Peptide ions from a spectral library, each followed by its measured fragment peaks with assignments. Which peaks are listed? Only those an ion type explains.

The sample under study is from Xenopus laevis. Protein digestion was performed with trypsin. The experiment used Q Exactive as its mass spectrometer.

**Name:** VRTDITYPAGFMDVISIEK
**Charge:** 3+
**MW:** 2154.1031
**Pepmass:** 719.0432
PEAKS
169.097,44.7 int PA
173.128,22.9 int IS-CO
177.100,10.6 int GF-CO
201.123,14.7 int IS
205.097,8.1 int GF
215.138,12.1 int IT
226.118,45.1 int PAG
239.150,18.3 b2-NH3+
247.074,13.3 int MD
258.144,35.0 y2-H2O+
276.155,29.9 y2+
328.184,8.3 int DVI
346.142,10.9 int MDV
373.186,16.1 int PAGF
389.238,11.0 y3+
472.251,71.8 b4+
476.271,62.4 y4+
585.335,20.3 b5+
589.359,30.0 y5+
619.249,20.0 int PAGFMD
658.385,11.2 a6+
668.371,76.4 b6-H2O+
686.382,60.9 b6+
688.421,20.6 y6+
803.449,44.4 y7+
831.433,15.2 b7-H2O+
849.444,100.0 b7+
934.492,53.0 y8+
989.540,13.2 a9+
1017.530,9.6 b9+
1074.550,23.4 b10+
1081.560,10.3 y9+
1138.574,26.8 y10+
1209.618,14.4 y11+
1306.677,8.5 y12+
END
Posterior probability: 99%

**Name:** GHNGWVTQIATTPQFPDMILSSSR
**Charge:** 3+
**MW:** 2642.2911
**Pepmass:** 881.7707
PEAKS
185.092,17.2 int PD-CO
195.089,15.9 b2+
198.124,9.7 int PQ-CO
201.124,2.6 int VT
212.103,3.0 int TQ-H2O
213.087,13.3 int PD
226.119,65.8 int PQ
230.113,19.8 int TQ
245.128,2.8 y2-NH3+
252.109,2.5 int HN
262.152,3.1 y2+
291.120,5.5 b3-H2O+
309.128,2.5 b3+
344.128,11.0 int PDM
349.183,6.1 y3+
358.153,5.1 int NGW
373.188,17.3 int PQF
436.216,19.1 y4+
457.213,7.4 int PDMI
524.237,2.9 a5+
549.302,21.4 y5+
552.231,7.4 b5+
576.788,2.9 y10++
634.278,6.1 b6-NH3+
651.300,14.8 b6+
662.385,11.1 y6+
734.337,6.0 b7-H2O+
752.349,5.3 b7+
775.413,4.8 y7-H2O+
793.423,45.2 y7+
862.399,5.0 b8-H2O+
863.376,4.7 b8-NH3+
873.445,5.4 y16-H2O++
908.448,12.9 y8+
975.475,2.7 b9-H2O+
976.473,4.6 b9-NH3+
993.481,9.2 b9+
1005.503,100.0 y9+
1046.510,5.7 b10-H2O+
1064.527,6.3 b10+
1147.563,6.1 b11-H2O+
1152.569,35.4 y10+
1248.606,5.2 b12-H2O+
1263.611,6.1 y11-NH3+
1266.626,2.8 b12+
1280.624,6.5 y11+
1377.682,48.1 y12+
END
Posterior probability: 99%